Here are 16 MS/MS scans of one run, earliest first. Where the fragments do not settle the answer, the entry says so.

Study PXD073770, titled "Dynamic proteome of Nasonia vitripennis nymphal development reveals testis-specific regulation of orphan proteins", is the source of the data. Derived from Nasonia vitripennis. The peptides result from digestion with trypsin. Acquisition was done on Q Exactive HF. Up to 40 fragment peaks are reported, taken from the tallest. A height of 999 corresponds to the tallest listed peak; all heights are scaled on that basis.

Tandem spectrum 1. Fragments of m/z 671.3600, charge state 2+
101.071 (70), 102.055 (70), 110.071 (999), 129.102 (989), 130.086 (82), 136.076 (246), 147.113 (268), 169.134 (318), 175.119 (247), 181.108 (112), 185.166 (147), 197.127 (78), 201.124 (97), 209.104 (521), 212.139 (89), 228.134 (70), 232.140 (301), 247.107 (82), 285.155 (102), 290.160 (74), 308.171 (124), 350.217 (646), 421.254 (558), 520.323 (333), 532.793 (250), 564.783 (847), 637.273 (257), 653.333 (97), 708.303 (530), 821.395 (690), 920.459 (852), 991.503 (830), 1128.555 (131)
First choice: IVHAVLASNTC[Carbamidomethyl]R selected as M+1 (confident, 99%)
Mods: carbamidomethylation on C11; Share of listed intensity explained: 70%; Stretches of unproven order: I1-V2, S8-C11
Fragment annotation:
mz,ion
110.07,imm(H)
175.12,y1
181.11,int(HA-CO)
185.17,a2
209.10,int(HA)
308.17,int(VHA)
350.22,b3
421.25,b4
520.32,b5
564.78,y10++
637.27,y5
708.30,y6
821.40,y7
920.46,y8
991.50,y9
1128.56,y10

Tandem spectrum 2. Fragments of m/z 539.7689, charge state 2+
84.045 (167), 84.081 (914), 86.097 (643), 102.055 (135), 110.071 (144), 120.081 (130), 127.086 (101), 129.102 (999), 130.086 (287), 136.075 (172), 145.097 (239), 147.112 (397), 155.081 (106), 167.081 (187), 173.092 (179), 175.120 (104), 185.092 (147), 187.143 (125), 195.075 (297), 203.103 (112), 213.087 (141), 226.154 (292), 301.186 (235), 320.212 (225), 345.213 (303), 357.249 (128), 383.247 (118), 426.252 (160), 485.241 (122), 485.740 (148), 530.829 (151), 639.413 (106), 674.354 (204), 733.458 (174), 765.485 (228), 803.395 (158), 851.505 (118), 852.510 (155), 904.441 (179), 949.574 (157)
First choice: ATTEEMIGPK selected as M+2 (confident, 99%)
Mods: none; Share of listed intensity explained: 57%; Stretches of unproven order: A1-T2, E5-I7, G8-P9
Fragment annotation:
mz,ion
84.05,imm(E-H2O)
84.08,imm(K-NH3)
86.10,imm(L/I)
102.06,imm(E)
129.10,y1-H2O
130.09,y1-NH3
145.10,a2
147.11,y1
155.08,b2-H2O
173.09,b2
226.15,y2-H2O
301.19,y3
674.35,y6
803.40,y7
904.44,y8

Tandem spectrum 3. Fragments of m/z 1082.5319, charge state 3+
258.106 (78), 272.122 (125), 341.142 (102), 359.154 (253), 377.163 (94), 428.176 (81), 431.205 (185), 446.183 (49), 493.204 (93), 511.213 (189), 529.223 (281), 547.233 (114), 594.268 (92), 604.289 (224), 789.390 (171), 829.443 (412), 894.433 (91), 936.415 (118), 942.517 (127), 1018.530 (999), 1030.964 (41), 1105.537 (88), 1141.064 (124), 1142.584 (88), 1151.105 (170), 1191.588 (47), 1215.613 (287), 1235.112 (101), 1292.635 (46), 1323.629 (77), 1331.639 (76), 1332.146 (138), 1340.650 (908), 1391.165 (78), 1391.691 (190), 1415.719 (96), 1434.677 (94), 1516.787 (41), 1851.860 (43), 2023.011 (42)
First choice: STTSSTPNSTASTTTTTTTSIGSEIPKPTGSDK selected as M+1 (probable, 90%)
Mods: none; Share of listed intensity explained: 52%; Stretches of unproven order: S1-S4, P7-N8, S12-T18, S20-I21, G22-E24, P26-K27, P28-K33
Fragment annotation:
mz,ion
272.12,b3-H2O
359.15,b4-H2O
377.16,b4
446.18,b5-H2O
547.23,b6-H2O
604.29,y6
829.44,y8
942.52,y9
1105.54,y22++
1141.06,y23++
1191.59,y24++
1215.61,y12
1235.11,y25++
1331.64,y27-H2O++
1332.15,y27-NH3++
1340.65,y27++
1391.17,y28++
1415.72,y14
1434.68,y29++
1516.79,y15

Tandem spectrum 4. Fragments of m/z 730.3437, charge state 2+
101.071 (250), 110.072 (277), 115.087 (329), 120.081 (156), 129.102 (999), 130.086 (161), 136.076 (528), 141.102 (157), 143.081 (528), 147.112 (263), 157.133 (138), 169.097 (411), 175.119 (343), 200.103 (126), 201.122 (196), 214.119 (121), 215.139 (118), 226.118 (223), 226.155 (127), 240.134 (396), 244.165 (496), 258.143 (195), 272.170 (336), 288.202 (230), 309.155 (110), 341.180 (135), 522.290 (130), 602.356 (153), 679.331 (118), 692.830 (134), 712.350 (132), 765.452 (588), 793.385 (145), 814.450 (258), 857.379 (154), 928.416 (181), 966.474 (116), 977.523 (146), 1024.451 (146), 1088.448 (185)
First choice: VSALC[Carbamidomethyl]ASGYM[Oxidation]DIR selected as M+1 (confident, 99%)
Mods: carbamidomethylation on C5 and oxidation on M10; Share of listed intensity explained: 29%; Stretches of unproven order: V1-A3, S7-D11
Fragment annotation:
mz,ion
136.08,imm(Y)
169.10,b2-H2O
175.12,y1
240.13,b3-H2O
258.14,b3
288.20,y2
793.39,y7-CH4SO
857.38,y7
928.42,y8
1024.45,y9-CH4SO
1088.45,y9

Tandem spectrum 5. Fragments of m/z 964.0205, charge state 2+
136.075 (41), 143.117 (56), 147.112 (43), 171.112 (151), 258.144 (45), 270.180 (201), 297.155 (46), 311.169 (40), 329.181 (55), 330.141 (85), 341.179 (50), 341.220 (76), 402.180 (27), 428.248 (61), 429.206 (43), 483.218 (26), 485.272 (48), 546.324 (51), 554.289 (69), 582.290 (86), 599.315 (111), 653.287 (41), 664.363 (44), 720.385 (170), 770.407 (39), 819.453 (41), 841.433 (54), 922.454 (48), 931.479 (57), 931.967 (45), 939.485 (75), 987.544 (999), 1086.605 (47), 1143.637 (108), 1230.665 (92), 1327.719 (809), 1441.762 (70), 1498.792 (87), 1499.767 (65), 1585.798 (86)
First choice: AVVASGNPSGVPAVSSSLQAK selected as M+1 (confident, 99%)
Mods: none; Share of listed intensity explained: 86%; Stretches of unproven order: A1-V2, P12-A13, S17-A20
Fragment annotation:
mz,ion
143.12,a2
147.11,y1
171.11,b2
258.14,int(VAS)
270.18,b3
329.18,y3-NH3
330.14,int(ASGN)
341.18,int(PSGV)
341.22,b4
428.25,b5
485.27,b6
546.32,y5
582.29,b7-NH3
599.32,b7
664.36,y14++
720.39,y7
819.45,y8
922.45,b11-NH3
939.49,b11
987.54,y10
1086.61,y11
1143.64,y12
1230.67,y13
1327.72,y14
1441.76,y15
1498.79,y16
1585.80,y17

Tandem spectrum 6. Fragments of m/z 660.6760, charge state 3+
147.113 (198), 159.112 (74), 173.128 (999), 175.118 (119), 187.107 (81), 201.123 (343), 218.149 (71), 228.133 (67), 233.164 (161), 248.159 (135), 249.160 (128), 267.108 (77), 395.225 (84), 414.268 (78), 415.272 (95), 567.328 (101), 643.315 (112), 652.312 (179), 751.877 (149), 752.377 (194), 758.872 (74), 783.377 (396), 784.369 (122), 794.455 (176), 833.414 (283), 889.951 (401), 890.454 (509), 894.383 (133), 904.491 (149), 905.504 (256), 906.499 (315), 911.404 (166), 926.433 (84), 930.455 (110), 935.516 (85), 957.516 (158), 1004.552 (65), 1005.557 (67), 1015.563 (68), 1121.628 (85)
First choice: SILYDEHSVSKVEMITK selected as M+1 (probable, 90%)
Mods: none; Share of listed intensity explained: 48%; Stretches of unproven order: S1-I2, D5-H7, S8-V9, S10-I15
Fragment annotation:
mz,ion
147.11,y1
173.13,a2
201.12,b2
248.16,y2
414.27,int(VSKV)
751.88,y13++
752.38,y13++ M+1
833.41,y14++
889.95,y15++
890.45,y15++ M+1
935.52,y8
1121.63,y10

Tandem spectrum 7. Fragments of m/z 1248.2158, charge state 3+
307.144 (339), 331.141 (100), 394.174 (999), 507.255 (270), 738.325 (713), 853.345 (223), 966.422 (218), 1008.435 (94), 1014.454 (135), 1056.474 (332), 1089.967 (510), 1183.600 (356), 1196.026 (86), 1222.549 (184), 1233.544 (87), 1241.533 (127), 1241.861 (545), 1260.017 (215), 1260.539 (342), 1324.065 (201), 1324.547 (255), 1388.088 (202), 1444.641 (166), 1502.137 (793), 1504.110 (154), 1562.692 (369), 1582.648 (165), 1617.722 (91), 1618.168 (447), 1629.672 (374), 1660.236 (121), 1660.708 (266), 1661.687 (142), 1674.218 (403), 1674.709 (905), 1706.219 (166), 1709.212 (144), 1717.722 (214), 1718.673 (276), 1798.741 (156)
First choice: C[Carbamidomethyl]AVNYSYRPVC[Carbamidomethyl]GSDRETYPNEQQLDC[Carbamidomethyl]AISC[Carbamidomethyl]K selected as M+2 (probable, 90%)
Mods: carbamidomethylation on C1, carbamidomethylation on C11, carbamidomethylation on C26 and carbamidomethylation on C30; Share of listed intensity explained: 74%; Stretches of unproven order: C1-V3, N4-R8, P9-D14, R15-T17, P19-E21, C26-A27, C30-K31
Fragment annotation:
mz,ion
307.14,y2
331.14,b3
394.17,y3
507.26,y4
738.33,y6
853.35,y7
966.42,y8
1008.44,b17++
1014.45,b8
1056.47,y17++
1089.97,b18++
1222.55,y10
1241.53,prec-H2O+++
1241.86,prec-NH3+++
1260.02,b21++
1324.07,b22++
1388.09,b23++
1444.64,b24++
1502.14,b25++
1562.69,y13
1629.67,b14
1674.22,b28++
1674.71,b28++ M+1
1709.21,b29-NH3++
1717.72,b29++

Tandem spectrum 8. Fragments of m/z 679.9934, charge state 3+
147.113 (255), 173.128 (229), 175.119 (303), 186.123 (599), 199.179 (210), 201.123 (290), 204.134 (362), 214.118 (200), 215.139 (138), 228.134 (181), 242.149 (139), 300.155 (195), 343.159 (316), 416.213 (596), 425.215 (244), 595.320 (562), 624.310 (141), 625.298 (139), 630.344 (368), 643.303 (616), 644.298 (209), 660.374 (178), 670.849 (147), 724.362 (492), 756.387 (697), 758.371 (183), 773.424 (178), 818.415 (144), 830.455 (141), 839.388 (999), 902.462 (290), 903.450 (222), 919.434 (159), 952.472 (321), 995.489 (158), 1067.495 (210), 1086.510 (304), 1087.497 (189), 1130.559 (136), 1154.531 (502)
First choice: N[Deamidated]GSKPSAIQSDIDEGLYSR (probable, 90%)
Mods: deamidation on N1; Share of listed intensity explained: 48%; Stretches of unproven order: N1-A7, G15-L16, Y17-S18
Fragment annotation:
mz,ion
175.12,y1
242.15,int(IQ)
300.16,int(EGL)
425.22,y3
595.32,y5
625.30,b7-H2O
643.30,b7
724.36,y6
756.39,b8
839.39,y7
952.47,y8
1067.50,y9
1086.51,b11
1154.53,y10

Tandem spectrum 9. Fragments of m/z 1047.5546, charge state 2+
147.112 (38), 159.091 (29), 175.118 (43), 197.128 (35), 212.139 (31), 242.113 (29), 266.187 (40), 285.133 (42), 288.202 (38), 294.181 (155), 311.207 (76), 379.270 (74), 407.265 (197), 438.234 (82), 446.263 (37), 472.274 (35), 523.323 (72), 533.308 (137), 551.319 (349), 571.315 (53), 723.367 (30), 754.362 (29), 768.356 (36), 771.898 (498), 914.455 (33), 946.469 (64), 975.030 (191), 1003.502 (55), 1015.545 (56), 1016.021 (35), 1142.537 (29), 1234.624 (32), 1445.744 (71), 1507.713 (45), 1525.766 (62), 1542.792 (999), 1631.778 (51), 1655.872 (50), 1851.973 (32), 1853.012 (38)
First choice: GSPPVIPPNSQLNFEVELR selected as M+1 (probable, 90%)
Mods: none; Share of listed intensity explained: 77%; Stretches of unproven order: G1-S2, P4-V5, P8-N9, S10-E17
Fragment annotation:
mz,ion
175.12,y1
197.13,int(PV)
242.11,b3
288.20,y2
294.18,int(PPV)
407.27,int(PPVI)
438.23,b5
523.32,a6
533.31,b6-H2O
551.32,b6
723.37,y12++
771.90,y13++
975.03,y17++
1234.62,y10
1445.74,y12
1525.77,y13-NH3
1542.79,y13
1655.87,y14
1851.97,y16

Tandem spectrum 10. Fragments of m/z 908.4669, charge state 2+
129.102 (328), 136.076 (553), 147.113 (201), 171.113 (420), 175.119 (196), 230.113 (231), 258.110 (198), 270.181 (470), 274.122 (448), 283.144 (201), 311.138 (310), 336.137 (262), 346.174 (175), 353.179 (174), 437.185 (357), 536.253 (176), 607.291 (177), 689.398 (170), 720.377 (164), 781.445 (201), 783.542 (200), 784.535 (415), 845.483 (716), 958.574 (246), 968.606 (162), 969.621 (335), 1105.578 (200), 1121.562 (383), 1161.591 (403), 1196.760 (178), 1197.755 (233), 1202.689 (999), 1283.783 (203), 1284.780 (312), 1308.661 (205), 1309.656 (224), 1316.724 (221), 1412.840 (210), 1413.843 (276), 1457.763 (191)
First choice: MGFYNPFIGVTQSVVR selected as M+1 (probable, 90%)
Mods: none; Share of listed intensity explained: 33%; Stretches of unproven order: M1-F3, P6-F7, G9-V10, T11-V15
Fragment annotation:
mz,ion
136.08,imm(Y)
175.12,y1
270.18,int(IGV)
336.14,b3
689.40,y6
845.48,y8
958.57,y9
1202.69,y11
1316.72,y12

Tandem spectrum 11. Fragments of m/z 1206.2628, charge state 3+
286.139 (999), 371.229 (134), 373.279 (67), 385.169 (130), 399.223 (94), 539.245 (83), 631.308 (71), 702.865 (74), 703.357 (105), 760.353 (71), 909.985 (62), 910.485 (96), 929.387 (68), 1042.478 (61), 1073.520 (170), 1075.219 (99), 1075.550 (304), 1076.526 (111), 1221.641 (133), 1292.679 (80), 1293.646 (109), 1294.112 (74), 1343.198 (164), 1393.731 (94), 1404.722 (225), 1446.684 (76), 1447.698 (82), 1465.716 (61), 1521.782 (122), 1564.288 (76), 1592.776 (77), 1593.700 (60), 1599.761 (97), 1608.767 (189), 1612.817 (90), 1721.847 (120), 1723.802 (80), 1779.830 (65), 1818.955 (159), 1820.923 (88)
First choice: SESSPPSEQPASSPVTN[Deamidated]LPAFVPYHLYSQLLDR selected as M+2 (unlikely, 35%) or SESSPPSEQ[Deamidated]PASSPVTNLPAFVPYHLYSQLLDR selected as M+2 (unlikely, 20%) or SESSPPSEQPASSPVTNLPAFVPYHLYSQLLDR selected as M+3 (unlikely, 5%)
The extra dalton could be deamidation or an isotope peak.
Fragment annotation for the leading candidate:
mz,ion
702.87,y11++
909.99,y15++
910.49,y15++ M+1
929.39,b9
1404.72,y11
1564.29,y28++
1612.82,y29++
1818.96,y15

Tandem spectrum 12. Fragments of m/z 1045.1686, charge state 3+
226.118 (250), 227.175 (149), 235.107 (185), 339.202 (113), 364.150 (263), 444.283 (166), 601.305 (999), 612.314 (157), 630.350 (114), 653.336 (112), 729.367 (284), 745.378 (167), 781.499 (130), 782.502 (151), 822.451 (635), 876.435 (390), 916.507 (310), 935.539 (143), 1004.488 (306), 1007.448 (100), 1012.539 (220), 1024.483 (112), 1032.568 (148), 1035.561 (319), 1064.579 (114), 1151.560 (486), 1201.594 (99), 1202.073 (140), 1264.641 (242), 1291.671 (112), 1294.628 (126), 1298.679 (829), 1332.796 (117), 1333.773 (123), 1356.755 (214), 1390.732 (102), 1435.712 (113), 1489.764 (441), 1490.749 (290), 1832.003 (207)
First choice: FLNGNVDTYFIDENPQLFQFQPSQNR selected as M+2 (likely, 70%) or FLN[Deamidated]GNVDTYFIDENPQLFQFQPSQNR selected as M+1 (unlikely, 10%)
The extra dalton could be deamidation or an isotope peak.
Fragment annotation for the leading candidate:
mz,ion
339.20,int(PQL)
601.31,y5
729.37,y6
745.38,y12++
876.44,y7
1004.49,y8
1007.45,b9-NH3
1024.48,b9
1151.56,y9
1264.64,y10
1489.76,y12

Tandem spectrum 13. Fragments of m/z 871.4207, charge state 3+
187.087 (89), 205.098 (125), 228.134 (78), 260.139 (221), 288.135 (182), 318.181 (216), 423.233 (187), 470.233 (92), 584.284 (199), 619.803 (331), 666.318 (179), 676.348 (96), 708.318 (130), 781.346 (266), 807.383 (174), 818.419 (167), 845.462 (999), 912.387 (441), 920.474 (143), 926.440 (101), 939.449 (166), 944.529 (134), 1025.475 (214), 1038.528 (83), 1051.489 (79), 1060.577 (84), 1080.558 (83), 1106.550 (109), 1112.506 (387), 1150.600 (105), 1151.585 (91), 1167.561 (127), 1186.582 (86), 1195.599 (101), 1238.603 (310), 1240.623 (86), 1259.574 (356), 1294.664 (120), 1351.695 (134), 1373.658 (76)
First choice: SPERLPSGDVEAIFSLMDNEFTR selected as M+2 (confident, 99%)
Mods: none; Share of listed intensity explained: 49%; Stretches of unproven order: S1-R4, L5-D9, N19-E20, F21-R23
Fragment annotation:
mz,ion
423.23,y3
470.23,b4
584.28,b11++
619.80,b12++
666.32,y5
676.35,b13++
781.35,y6
912.39,y7
939.45,b9
1025.48,y8
1038.53,b10
1112.51,y9
1167.56,b11
1238.60,b12
1259.57,y10
1351.70,b13

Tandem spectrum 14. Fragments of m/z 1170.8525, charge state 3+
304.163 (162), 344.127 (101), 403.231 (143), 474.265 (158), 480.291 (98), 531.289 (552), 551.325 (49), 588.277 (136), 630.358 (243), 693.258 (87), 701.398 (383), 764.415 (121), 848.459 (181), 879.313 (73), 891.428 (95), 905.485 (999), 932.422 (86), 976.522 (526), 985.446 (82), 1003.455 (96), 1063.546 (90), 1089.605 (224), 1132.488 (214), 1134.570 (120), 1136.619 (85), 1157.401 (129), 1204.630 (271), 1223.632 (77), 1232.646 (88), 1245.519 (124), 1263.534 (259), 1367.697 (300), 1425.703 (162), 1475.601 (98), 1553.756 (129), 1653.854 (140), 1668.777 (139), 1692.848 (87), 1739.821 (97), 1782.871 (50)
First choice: AGC[Carbamidomethyl]SLVGGETAEMPDMYADGEYDLAGFAVGAVER selected as M+2 (confident, 99%)
Mods: carbamidomethylation on C3; Share of listed intensity explained: 80%; Stretches of unproven order: A1-V6, G7-T10, P14-D15, M16-Y17, G20-E21, E33-R34
Fragment annotation:
mz,ion
304.16,y2
344.13,int(MPD)
403.23,y3
474.27,y4
531.29,y5
588.28,b6
630.36,y6
693.26,int(PDMYAD)
701.40,y7
848.46,y8
905.49,y9
932.42,b10
976.52,y10
985.45,b11-H2O
1003.46,b11
1089.61,y11
1132.49,b12
1204.63,y12
1245.52,b13-H2O
1263.53,b13
1367.70,y13
1475.60,b15
1553.76,y15
1668.78,y16
1739.82,y17

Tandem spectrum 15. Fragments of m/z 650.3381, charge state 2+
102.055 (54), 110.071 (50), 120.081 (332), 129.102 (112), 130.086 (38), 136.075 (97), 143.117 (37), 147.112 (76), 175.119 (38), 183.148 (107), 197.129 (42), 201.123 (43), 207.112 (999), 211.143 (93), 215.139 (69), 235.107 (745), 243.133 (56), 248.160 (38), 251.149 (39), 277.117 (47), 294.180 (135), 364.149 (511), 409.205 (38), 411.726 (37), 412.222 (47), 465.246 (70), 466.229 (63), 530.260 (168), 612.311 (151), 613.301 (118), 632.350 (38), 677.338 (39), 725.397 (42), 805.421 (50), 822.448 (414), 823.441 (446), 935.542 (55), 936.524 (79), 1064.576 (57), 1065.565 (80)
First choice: SFELPIFGNFK selected as M+1 (likely, 65%) or SFELPIFGN[Deamidated]FK (unlikely, 15%)
The extra dalton could be deamidation or an isotope peak.
Fragment annotation for the leading candidate:
mz,ion
102.06,imm(E)
120.08,imm(F)
129.10,y1-H2O
130.09,y1-NH3
147.11,y1
183.15,int(LP-CO)
207.11,a2
211.14,int(LP)
215.14,int(EL-CO)
235.11,b2
243.13,int(EL)
277.12,int(FE)
294.18,y2
364.15,b3
411.73,y7++
465.25,y4
612.31,y5
725.40,y6
805.42,y7-NH3
822.45,y7
1064.58,y9

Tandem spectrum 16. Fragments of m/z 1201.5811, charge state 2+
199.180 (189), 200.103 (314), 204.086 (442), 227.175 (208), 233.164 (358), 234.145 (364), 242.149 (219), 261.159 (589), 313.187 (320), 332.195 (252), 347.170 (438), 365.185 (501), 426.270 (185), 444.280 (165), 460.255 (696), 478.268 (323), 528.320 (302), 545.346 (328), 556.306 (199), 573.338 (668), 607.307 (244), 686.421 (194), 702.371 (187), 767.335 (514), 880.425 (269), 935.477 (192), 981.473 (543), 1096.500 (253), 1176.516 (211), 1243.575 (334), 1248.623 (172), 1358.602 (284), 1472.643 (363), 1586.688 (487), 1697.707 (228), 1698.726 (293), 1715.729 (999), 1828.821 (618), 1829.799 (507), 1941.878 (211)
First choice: LFAQLIENNDFDTLC[Carbamidomethyl]EIMSK selected as M+1 (confident, 99%)
Mods: carbamidomethylation on C15; Share of listed intensity explained: 85%; Stretches of unproven order: L1-F2, S19-K20
Fragment annotation:
mz,ion
199.18,int(LI-CO)
200.10,int(AQ)
227.18,int(LI)
233.16,a2
234.15,y2
242.15,int(QL)
261.16,b2
313.19,int(AQL)
332.20,b3
347.17,y3-H2O
365.19,y3
426.27,int(AQLI)
460.26,b4
478.27,y4
545.35,a5
556.31,b5-NH3
573.34,b5
607.31,y5
686.42,b6
767.34,y6
880.43,y7
981.47,y8
1096.50,y9
1243.58,y10
1358.60,y11
1472.64,y12
1586.69,y13
1697.71,y14-H2O
1698.73,y14-NH3
1715.73,y14
1828.82,y15
1941.88,y16